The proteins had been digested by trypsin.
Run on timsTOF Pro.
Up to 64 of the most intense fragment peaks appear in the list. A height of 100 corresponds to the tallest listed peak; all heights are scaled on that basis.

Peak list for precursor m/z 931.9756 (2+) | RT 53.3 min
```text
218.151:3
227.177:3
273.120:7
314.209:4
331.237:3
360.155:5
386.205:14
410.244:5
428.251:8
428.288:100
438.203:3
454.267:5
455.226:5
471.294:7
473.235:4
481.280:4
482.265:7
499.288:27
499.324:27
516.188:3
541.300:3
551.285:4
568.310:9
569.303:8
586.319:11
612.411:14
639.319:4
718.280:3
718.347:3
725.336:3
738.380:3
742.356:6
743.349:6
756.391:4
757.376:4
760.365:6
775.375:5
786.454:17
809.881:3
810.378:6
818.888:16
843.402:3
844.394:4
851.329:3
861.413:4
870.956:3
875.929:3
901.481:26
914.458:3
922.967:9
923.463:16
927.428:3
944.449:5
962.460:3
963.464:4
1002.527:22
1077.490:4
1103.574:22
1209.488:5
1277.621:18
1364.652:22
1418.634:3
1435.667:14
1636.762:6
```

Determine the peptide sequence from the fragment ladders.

With m/z 931.9756 and charge 2+, the precursor has a neutral mass of 1861.937 Da.

The y ladder begins at 19.018 (water plus a proton) and is read from the C-terminus:
y2 218.151: +199.133 = a gap, perhaps A + K
y3 331.237: +113.086 = L/I
y4 428.288: +97.051 = P
y5 499.324: +71.036 = A
y6 612.411: +113.087 = L/I
y7 786.454: +174.043 = C(+71.04)
y8 901.481: +115.027 = tentatively D
y9 1002.527: +101.046 = T
y10 1103.574: +101.047 = T
y11 1277.621: +174.047 = C(+71.04)
y12 1364.652: +87.031 = S
y ion 1636.762: +272.110 = unidentified residues
Beyond the last y ion, up to the whole peptide (MH+): 226.18 = tentatively L/I + L/I

Here is the b series, read from the N-terminus and starting from a proton (1.007):
b2 227.177: +226.170 = tentatively L/I + L/I
b3 314.209: +87.032 = S
b4 428.251: +114.042 = N
b5 499.288: +71.037 = A
b6 586.319: +87.031 = S
b7 760.365: +174.046 = C(+71.04)
b8 861.413: +101.048 = T
b9 962.460: +101.047 = T
b10 1077.490: +115.030 = tentatively D
b ion 1435.667: +358.177 = unidentified residues

Sequence with mass gaps: {226.170}SNASC[+71.0371]TT{115.030}C[+71.0371]LAPL{199.133}. Read L as L or I.

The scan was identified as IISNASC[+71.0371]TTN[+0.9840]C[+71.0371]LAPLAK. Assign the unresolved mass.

The gap of 226.170 is II, calculated 226.168.
The gap of 115.030 is N[+0.9840], calculated 115.027.
The gap of 199.133 is AK, calculated 199.132.
Calculated mass 1861.928 Da; observed 1861.937 Da.

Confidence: secure
What each peak is: y_2 (218.15), b_2 (227.18), SNA internal (273.12), b_3 (314.21), y_3 (331.24), ISNA internal (386.21), b_4-H2O (410.24), b_4 (428.25), y_4 (428.29), a_5 (471.29), b_5-H2O (481.28), b_5-NH3 (482.27), b_5 (499.29), y_5 (499.32), b_6-H2O (568.31), b_6-NH3 (569.30), b_6 (586.32), y_6 (612.41), y_11++ (639.32), y_13++ (718.35), b_7-H2O (742.36), b_7-NH3 (743.35), b_7 (760.37), y_14++ (775.38), y_7 (786.45), y_15-H2O++ (809.88), y_15-NH3++ (810.38), y_15++ (818.89), b_8-H2O (843.40), b_8-NH3 (844.39), b_8 (861.41), y_8 (901.48), precursor-H2O++ (922.97), precursor-NH3++ (923.46), b_9-H2O (944.45), b_9 (962.46), b_9 iso1 (963.46), y_9 (1002.53), b_10 (1077.49), y_10 (1103.57), y_11 (1277.62), y_12 (1364.65), b_13-NH3 (1418.63), b_13 (1435.67), y_15 (1636.76)